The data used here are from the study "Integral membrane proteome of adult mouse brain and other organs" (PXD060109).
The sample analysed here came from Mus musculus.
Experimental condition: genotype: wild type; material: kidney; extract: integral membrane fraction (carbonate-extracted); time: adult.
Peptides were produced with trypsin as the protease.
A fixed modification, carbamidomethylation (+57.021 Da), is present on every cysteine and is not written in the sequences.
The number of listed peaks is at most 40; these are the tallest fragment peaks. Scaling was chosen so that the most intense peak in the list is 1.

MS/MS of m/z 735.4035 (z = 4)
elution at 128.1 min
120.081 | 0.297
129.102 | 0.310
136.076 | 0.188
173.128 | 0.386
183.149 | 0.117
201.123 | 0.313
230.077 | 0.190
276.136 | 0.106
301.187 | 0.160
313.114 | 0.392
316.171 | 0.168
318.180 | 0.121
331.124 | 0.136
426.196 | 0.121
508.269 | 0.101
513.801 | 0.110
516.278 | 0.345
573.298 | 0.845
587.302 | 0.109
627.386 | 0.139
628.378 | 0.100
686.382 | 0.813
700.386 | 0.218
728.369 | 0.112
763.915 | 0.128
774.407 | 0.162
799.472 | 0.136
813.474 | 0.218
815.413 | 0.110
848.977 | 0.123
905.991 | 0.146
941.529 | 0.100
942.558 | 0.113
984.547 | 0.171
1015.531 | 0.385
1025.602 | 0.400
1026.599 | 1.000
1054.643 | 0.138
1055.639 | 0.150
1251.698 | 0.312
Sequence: TVEKEILSDINGIM[Oxidation]KPGLNAILGPTGGGK (prob. 0.99)
PTMs: oxidation on M14
Precursor mass error: +0.1 ppm
Bond coverage: 15 of 28
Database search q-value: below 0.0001
Protein's organism: Mus musculus
Observed mass: 2937.585 Da
Peaks accounted for:
* 129.102 = y1-H2O
* 173.128 = a2
* 201.123 = b2
* 276.136 = internal M[Oxidation]K
* 318.180 = y4
* 508.269 = b9++
* 516.278 = y6
* 573.298 = y7
* 587.302 = b5
* 686.382 = y8
* 700.386 = b6
* 763.915 = y16++
* 799.472 = y9
* 813.474 = b7
* 848.977 = y18++
* 905.991 = y19++
* 984.547 = y11
* 1015.531 = b9
* 1251.698 = y14